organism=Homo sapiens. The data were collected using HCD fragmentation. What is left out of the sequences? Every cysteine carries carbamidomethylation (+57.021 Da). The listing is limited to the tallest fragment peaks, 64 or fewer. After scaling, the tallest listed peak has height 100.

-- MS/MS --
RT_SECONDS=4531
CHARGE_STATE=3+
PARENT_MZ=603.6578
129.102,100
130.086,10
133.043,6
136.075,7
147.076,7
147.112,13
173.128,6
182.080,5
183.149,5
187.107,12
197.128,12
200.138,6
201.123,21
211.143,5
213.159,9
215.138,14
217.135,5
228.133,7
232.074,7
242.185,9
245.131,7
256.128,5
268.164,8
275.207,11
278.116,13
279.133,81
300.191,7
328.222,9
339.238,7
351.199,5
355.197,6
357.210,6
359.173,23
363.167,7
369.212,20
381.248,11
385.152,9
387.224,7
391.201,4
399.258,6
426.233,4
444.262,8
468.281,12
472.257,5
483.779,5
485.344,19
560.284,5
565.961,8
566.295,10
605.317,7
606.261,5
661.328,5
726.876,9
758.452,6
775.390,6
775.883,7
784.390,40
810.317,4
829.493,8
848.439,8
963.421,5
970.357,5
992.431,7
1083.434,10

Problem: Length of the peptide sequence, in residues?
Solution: Its length is 15 residues.

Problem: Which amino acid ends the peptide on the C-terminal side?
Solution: Lysine (K)

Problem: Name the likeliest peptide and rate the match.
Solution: LKDLEEDHACIPIKK 0.99

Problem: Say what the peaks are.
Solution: 147.112 y1 +K, 275.207 y2 +K, 485.344 y4 +PI, 758.452 y6 +CI, 829.493 y7 +A, 483.779 y8++ +H, 726.876 y12++, 784.390 y13++ +D, 848.439 y14++ +K, 565.961 y14+++, 242.185 b2 +LK, 357.210 b3 +D, 129.102 y1-H2O, 130.086 y1-NH3, 661.328 y11-H2O++, 775.390 y13-H2O++, 775.883 y13-NH3++, 339.238 internal PIK, 133.043 immonium C(cam), 566.295 y14+++ iso1